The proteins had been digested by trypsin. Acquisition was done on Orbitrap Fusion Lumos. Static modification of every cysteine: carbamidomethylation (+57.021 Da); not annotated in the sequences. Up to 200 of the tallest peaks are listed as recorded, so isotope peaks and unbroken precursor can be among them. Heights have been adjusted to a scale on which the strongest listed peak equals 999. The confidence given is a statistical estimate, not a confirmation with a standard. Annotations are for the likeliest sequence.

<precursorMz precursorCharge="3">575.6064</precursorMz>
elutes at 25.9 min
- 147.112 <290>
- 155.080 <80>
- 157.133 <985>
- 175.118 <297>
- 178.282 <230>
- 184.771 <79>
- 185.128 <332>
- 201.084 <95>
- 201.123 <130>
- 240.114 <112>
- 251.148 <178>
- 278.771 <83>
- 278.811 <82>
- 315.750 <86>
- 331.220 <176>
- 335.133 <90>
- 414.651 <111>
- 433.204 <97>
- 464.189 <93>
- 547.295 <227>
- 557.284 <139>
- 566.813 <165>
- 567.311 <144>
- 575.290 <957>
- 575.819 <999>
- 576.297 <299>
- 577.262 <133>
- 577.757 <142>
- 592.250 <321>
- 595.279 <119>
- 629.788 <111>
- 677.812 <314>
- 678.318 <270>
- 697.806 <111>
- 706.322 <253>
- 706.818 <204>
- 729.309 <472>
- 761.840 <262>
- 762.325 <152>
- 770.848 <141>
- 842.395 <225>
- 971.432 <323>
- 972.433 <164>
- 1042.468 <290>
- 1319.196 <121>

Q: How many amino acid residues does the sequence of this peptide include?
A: 15 residues.

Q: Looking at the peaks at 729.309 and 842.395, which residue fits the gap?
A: The two peaks differ by 113.086; this matches leucine or isoleucine (L/I), residue mass 113.084.

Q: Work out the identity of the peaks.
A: int GP = 155.08, a(2) = 157.13, y(1) = 175.12, b(2) = 185.13, int IH = 251.15, y(9)-NH3++ = 577.26, y(4) = 592.25, y(11)++ = 677.81, y(11)++ isotope = 678.32, y(12)-NH3++ = 697.81, y(12)++ = 706.32, y(12)++ isotope = 706.82, y(5) = 729.31, y(13)-H2O++ = 761.84, y(13)-NH3++ = 762.33, y(13)++ = 770.85, y(6) = 842.40, y(7) = 971.43, y(7) isotope = 972.43, y(8) = 1042.47

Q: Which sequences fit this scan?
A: AIEGPSQAEIHCQER
ID confidence: 99%

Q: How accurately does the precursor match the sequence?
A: m/z calculated: 575.6055. Resulting error: +1.5 ppm.

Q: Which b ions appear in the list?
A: b2.

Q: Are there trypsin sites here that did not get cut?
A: No.

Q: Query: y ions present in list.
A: y1, y4, y5, y6, y7, y8, y11, y12 and y13.